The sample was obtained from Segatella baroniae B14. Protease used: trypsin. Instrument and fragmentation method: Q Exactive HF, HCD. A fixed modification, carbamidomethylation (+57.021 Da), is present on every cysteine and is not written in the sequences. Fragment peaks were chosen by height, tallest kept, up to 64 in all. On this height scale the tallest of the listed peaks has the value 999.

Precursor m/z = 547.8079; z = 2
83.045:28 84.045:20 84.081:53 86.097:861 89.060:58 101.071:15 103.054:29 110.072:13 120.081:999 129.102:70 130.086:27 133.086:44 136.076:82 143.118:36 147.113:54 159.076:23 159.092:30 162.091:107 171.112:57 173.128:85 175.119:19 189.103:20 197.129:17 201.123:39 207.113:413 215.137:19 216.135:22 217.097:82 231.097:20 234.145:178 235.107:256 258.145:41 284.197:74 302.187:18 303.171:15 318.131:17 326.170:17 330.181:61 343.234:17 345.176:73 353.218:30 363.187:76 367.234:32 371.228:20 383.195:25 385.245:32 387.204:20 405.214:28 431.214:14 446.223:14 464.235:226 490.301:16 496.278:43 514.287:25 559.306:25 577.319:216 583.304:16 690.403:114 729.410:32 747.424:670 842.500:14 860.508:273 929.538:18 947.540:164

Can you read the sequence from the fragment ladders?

The uncharged mass of the precursor at m/z 547.8079 (2+) is 1093.601 Da.

With water plus a proton (19.018) as the starting point, the y ladder from the C-terminus reads:
y1 147.113: +128.095 = K
y2 234.145: +87.032 = S
y3 363.187: +129.042 = E
y4 464.235: +101.048 = T
y5 577.319: +113.084 = L/I
y6 690.403: +113.084 = L/I
y7 747.424: +57.021 = G
y8 860.508: +113.084 = L/I
y9 947.540: +87.032 = S
Step from the final y ion to the whole peptide (MH+): 147.07 = F

b-ion ladder, read starting at the N-terminus, from a single proton (1.007):
b2 235.107: +234.100 = possibly A + Y, or F + S, or H + P
b4 405.214: +170.107 = possibly A + V, or G + L/I

FSIGLLTESK, calculated mass 1093.602 Da, is the peptide that was matched. Note that the steps do not separate L from I.

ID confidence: 0.99
What each peak is: 147.11 = y1; 234.15 = y2; 363.19 = y3; 464.24 = y4; 577.32 = y5; 690.40 = y6; 747.42 = y7; 860.51 = y8; 947.54 = y9; 235.11 = b2; 405.21 = b4; 129.10 = y1-H2O; 130.09 = y1-NH3; 216.14 = y2-H2O; 345.18 = y3-H2O; 446.22 = y4-H2O; 559.31 = y5-H2O; 729.41 = y7-H2O; 842.50 = y8-H2O; 929.54 = y9-H2O; 217.10 = b2-H2O; 330.18 = b3-H2O; 387.20 = b4-H2O; 207.11 = a2; 143.12 = int IG-CO; 171.11 = int IG; 173.13 = int SI-CO; 197.13 = int LT-H2O; 201.12 = int SI; 215.14 = int LT; 231.10 = int TE; 258.15 = int SIG; 284.20 = int IGL; 318.13 = int TES; 371.23 = int SIGL; 385.25 = int GLLT; 431.21 = int LTES; 84.05 = immonium E-H2O; 84.08 = immonium K-NH3; 86.10 = immonium L/I; 120.08 = immonium F